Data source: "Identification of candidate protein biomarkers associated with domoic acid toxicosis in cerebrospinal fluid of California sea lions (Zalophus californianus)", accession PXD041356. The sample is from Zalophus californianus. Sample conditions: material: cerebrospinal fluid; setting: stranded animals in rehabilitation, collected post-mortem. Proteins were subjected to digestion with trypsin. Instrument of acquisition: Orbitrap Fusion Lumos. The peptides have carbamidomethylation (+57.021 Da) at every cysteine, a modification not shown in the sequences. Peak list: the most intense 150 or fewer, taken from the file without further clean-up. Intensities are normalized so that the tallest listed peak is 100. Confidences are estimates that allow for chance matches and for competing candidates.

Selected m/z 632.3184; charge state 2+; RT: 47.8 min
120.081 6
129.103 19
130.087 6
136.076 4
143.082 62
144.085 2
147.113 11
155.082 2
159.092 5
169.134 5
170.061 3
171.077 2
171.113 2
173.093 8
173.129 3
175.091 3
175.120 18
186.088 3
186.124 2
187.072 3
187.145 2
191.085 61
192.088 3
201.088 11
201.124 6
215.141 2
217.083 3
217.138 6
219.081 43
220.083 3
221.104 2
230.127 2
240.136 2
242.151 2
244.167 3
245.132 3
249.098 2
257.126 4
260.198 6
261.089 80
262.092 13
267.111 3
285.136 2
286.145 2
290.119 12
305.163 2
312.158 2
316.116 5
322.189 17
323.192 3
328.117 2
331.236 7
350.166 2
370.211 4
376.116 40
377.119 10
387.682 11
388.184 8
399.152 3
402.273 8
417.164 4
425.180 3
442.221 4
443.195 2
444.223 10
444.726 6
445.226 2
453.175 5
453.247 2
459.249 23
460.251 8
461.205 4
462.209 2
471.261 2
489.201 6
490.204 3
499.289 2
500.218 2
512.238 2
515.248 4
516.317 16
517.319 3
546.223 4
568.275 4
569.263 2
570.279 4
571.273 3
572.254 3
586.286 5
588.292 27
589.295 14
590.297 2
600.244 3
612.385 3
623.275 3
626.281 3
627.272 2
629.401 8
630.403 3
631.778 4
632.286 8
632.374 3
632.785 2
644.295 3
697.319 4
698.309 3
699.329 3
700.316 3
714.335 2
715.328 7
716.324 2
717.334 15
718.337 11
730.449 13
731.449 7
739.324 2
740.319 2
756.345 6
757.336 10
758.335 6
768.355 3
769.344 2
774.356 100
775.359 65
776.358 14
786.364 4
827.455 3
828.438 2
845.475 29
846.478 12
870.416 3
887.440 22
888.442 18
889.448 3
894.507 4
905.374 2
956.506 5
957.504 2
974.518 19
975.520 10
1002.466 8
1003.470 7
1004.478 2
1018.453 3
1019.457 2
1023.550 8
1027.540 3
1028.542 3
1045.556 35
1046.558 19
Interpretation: SMAEDTINAAIK, probability 99%
Modifications: none; Molecular formula: C52H90N14O20S; Calculated monoisotopic mass: 1262.6177 Da; Error: +3.6 ppm; Protein match: Glycerol-3-phosphate dehydrogenase (GPD2, A0A6J2CQP3); Location: 442-453; Species: Zalophus californianus; Observed mass: 1262.622 Da; Order taken from the database: S1-M2
What each peak is:
129.103 → y1-H2O
130.087 → y1-NH3
147.113 → y1
191.085 → a2
192.088 → a2 iso1
219.081 → b2
220.083 → b2 iso1
257.126 → internal-NAA
260.198 → y2
290.119 → b3
316.116 → internal-AED
331.236 → y3
370.211 → internal-INAA
402.273 → y4
417.164 → internal-AEDT
499.289 → y5-NH3
516.317 → y5
517.319 → y5 iso1
629.401 → y6
630.403 → y6 iso1
730.449 → y7
731.449 → y7 iso1
845.475 → y8
846.478 → y8 iso1
956.506 → y9-H2O
957.504 → y9-H2O iso1
974.518 → y9
975.520 → y9 iso1
1027.540 → y10-H2O
1028.542 → y10-H2O iso1
1045.556 → y10
1046.558 → y10 iso1